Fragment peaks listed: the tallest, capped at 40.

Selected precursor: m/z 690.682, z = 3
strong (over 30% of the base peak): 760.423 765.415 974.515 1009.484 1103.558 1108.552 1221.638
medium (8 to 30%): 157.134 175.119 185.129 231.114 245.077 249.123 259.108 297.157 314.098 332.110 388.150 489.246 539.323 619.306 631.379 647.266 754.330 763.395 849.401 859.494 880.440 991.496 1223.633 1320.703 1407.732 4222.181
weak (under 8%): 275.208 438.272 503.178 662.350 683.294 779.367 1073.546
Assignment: IAN(deam)SEFSVLVEDPETYKK
ID confidence: 90%
Matched intensity: 54%; Bonds covered: 11 of 17; Protein match: Ribosome maturation protein SDO1/SBDS N-terminal domain-containing protein (BJF96_g7430, A0A2J8BWQ4); Taxon: Verticillium dahliae; Neutral mass: 2069.024 Da; Residues whose order the peaks leave open: I1-A2, N3-F6, P13-E14
Fragment assignments:
- 275.21: y_2
- 438.27: y_3
- 539.32: y_4
- 765.42: y_6
- 880.44: y_7
- 1009.48: y_8
- 1108.55: y_9
- 1221.64: y_10
- 1320.70: y_11
- 1407.73: y_12
- 185.13: b_2
- 849.40: b_8
- 157.13: a_2
- 245.08: internal-ED
- 314.10: internal-N(deam)SE-H2O
- 332.11: internal-N(deam)SE
- 619.31: internal-PETYK

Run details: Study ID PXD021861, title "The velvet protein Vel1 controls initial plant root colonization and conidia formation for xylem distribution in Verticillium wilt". Sample origin: Verticillium dahliae JR2. The study characterises the four velvet proteins of the plant-pathogenic fungus Verticillium dahliae (Vel1, Vel2, Vel3, Vos1) in development, secondary metabolism and tomato infection. For the proteomics part, GFP-tagged velvet proteins were affinity-purified from vegetative mycelium with GFP-Trap beads and compared with free GFP and wild-type controls to find interaction partners. The sample: strain: JR2; material: mycelium; medium: potato dextrose medium; time: 72 h growth; extract: GFP-Trap affinity pull-down. Digested with trypsin. Instrument = Q Exactive HF. Processing: isotope clusters collapsed and converted to charge 1; other peaks left as measured.